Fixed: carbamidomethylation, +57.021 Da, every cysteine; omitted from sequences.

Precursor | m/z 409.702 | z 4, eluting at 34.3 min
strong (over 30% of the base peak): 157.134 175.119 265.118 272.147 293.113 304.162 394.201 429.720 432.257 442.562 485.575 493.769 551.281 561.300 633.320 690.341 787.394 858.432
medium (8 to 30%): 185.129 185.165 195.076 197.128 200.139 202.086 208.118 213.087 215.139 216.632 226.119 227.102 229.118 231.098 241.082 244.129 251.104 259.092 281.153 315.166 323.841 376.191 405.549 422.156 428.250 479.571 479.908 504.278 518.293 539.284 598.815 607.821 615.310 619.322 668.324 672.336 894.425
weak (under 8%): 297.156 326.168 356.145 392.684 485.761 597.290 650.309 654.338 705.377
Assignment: YEEIDKAPEEKER (confidence 0.99)
PTMs: none | Elemental formula: C70H110N18O27 | Monoisotopic mass: 1634.7788 Da | Backbone bonds with an ion: 11 of 12 | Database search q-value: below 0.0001 | Order taken from the database: Y1-E2
Fragment ions: 175.119 [y1], 200.139 [KA internal], 208.118 [y3-NH3(2+)], 216.632 [y3(2+)], 227.102 [PE internal], 229.118 [ID internal], 231.098 [EE-CO internal], 241.082 [EE-H2O internal], 244.129 [DK internal], 259.092 [EE internal], 265.118 [a2], 272.147 [y4-H2O(2+)], 281.153 [y4(2+)], 293.113 [b2], 304.162 [y2], 315.166 [DKA internal], 356.145 [PEE internal], 394.201 [y6(2+)], 405.549 [y10(3+)], 422.156 [b3], 428.250 [IDKA internal], 429.720 [y7(2+)], 432.257 [y3], 493.769 [y8(2+)], 551.281 [y9(2+)], 561.300 [y4], 598.815 [y10-H2O(2+)], 607.821 [y10(2+)], 690.341 [y5], 787.394 [y6], 858.432 [y7]

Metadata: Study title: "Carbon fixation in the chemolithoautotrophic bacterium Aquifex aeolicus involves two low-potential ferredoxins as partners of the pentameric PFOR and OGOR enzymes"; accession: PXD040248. Source species: Aquifex aeolicus. Proteins were subjected to digestion with trypsin. Acquisition: HCD on Q Exactive.